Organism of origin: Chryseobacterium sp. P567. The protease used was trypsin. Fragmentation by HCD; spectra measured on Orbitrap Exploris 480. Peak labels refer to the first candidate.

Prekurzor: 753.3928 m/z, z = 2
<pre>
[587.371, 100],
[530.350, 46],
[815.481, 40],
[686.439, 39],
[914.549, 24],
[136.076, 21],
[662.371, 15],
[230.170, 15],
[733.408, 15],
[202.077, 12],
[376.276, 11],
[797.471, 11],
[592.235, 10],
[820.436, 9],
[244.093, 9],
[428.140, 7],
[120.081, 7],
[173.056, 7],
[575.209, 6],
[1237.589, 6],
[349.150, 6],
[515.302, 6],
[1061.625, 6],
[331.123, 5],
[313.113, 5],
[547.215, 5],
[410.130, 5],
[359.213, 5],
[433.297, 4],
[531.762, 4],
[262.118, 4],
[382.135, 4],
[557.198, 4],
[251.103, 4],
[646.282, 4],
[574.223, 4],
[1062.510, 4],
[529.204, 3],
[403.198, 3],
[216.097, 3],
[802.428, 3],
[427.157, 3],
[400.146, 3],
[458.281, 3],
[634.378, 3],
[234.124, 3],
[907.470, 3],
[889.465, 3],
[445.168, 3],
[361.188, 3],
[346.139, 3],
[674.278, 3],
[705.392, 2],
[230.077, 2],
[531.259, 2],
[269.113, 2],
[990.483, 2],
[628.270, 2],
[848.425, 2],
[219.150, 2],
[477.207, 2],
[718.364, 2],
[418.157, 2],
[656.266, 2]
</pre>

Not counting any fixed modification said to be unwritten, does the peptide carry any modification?
Yes, a TMT 6/10/11-plex tag on K13.

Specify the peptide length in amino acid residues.
The peptide has 13 residues.

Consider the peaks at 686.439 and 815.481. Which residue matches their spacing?
Gap of 129.042 observed, consistent with residue mass 129.043 for glutamate (E).

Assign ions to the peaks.
587.37 → y4+
530.35 → y3+
815.48 → y6+
686.44 → y5+
914.55 → y7+
230.17 → cleaved tag
376.28 → y1+
797.47 → y6-H2O+
592.24 → b6+
244.09 → b3+
428.14 → b5-NH3+
120.08 → imm. F
173.06 → b2+
575.21 → b6-NH3+
349.15 → internal SNF
1061.63 → y8+
331.12 → b4+
313.11 → b4-H2O+
433.30 → y2+
262.12 → internal NF
574.22 → b6-H2O+
216.10 → a3+
427.16 → b5-H2O+
234.12 → internal NF-CO
445.17 → b5+
361.19 → internal NFV
674.28 → b7-NH3+

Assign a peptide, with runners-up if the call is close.
DGASNFVEVGPGK(+229.16) [99%]

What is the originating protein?
Malonyl CoA-acyl carrier protein transacylase (AOB46_14740, A0A0N0ZTL9, Chryseobacterium indologenes), residues 260 to 272 (other genes whose proteins hold it: 1).

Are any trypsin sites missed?
No missed sites.

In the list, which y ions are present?
y1, y2, y3, y4, y5, y6, y7 and y8.